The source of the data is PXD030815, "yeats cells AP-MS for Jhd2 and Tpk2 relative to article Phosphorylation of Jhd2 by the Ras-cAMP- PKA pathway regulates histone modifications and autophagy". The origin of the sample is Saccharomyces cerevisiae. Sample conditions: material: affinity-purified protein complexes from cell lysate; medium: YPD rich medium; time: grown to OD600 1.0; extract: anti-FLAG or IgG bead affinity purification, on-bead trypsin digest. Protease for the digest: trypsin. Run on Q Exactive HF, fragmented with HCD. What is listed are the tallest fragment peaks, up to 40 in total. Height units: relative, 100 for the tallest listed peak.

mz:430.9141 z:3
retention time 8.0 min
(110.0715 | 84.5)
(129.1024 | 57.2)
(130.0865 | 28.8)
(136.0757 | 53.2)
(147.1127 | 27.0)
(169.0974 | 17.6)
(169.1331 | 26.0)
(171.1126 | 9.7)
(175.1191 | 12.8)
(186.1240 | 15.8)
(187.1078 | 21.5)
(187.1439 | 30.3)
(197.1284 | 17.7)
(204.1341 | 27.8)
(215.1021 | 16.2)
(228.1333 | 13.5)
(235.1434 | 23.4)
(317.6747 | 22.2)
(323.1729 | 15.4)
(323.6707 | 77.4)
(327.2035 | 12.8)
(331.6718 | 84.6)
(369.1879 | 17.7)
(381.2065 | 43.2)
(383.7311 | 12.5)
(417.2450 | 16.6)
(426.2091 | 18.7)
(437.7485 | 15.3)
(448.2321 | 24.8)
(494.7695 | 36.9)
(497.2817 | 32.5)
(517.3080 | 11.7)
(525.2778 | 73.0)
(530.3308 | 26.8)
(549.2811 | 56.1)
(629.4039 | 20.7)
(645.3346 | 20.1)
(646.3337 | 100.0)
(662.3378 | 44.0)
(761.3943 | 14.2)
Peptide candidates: {"RPDGVHVINVGK": 0.99}
Molecular formula: C56H95N19O16
Bond coverage: 9 of 11
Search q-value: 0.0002
Measured neutral mass: 1289.720 Da
Residues the ladder does not order: R1-D3
Fragment ions:
147.11: y1+
204.13: y2+
417.25: y4+
530.33: y5+
629.40: y6+
383.73: y7++
369.19: b3+
426.21: b4+
525.28: b5+
662.34: b6+
331.67: b6++
381.21: b7++
437.75: b8++
494.77: b9++
129.10: y1-H2O+
130.09: y1-NH3+
186.12: y2-H2O+
187.11: y2-NH3+
497.28: a5+
228.13: int. IN
327.20: int. VIN
110.07: imm. H